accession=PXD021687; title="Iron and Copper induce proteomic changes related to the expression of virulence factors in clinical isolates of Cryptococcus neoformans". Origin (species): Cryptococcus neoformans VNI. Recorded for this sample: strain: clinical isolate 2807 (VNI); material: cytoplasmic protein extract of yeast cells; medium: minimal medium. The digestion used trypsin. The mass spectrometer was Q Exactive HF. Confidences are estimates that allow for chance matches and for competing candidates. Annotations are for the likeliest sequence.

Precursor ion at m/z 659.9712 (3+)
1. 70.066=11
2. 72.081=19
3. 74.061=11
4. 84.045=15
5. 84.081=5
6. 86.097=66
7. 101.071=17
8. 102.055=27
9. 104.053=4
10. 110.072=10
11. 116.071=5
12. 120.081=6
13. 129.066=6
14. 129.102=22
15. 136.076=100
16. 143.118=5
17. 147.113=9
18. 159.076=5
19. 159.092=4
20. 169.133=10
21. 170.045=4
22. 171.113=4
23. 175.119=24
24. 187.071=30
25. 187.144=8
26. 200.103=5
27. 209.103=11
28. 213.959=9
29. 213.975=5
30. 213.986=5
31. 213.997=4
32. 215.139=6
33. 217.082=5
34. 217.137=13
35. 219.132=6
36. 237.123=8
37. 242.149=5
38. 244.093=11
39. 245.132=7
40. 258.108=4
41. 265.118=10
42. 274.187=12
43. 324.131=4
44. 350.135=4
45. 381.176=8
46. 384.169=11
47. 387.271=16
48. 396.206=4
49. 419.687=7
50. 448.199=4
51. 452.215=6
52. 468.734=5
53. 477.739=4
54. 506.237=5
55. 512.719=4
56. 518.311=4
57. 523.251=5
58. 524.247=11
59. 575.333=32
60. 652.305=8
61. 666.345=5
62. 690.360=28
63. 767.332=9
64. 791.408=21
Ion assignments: 175.119 y1 +R | 274.187 y2 +V | 387.271 y3 +L | 518.311 y4 +M | 575.333 y5 +G | 690.360 y6 +D | 791.408 y7 +T | 396.206 y7^2+ | 477.739 y8^2+ +Y | 209.103 b2 +AH | 324.131 b3 +D | 524.247 b5 +SL | 652.305 b6 +Q | 767.332 b7 +D | 384.169 b7^2+ | 419.687 b8^2+ +A | 448.199 b9^2+ +G | 512.719 b10^2+ +E | 468.734 y8-H2O^2+ | 506.237 b5-H2O | 129.066 internal-AG | 159.076 internal-DA-CO | 187.071 internal-DA | 217.082 internal-TD | 217.137 internal-ML-CO | 237.123 internal-YT-CO | 242.149 internal-LQ | 244.093 internal-QD | 245.132 internal-ML | 258.108 internal-AGE | 265.118 internal-YT | 350.135 internal-GEY | 72.081 imm(V) | 74.061 imm(T) | 84.045 imm(E-H2O) | 86.097 imm(L/I) | 101.071 imm(Q) | 102.055 imm(E) | 104.053 imm(M) | 110.072 imm(H) | 136.076 imm(Y)
Best match: AHDSLQDAGEYTDGMLVR
P(correct): 0.99
Lower-ranked matches: nothing close
Mods: none
Monoisotopic mass: 1976.8898 Da
Precursor error: +1.0 ppm
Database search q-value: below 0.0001
Organism: Cryptococcus neoformans
Neutral mass: 1976.892 Da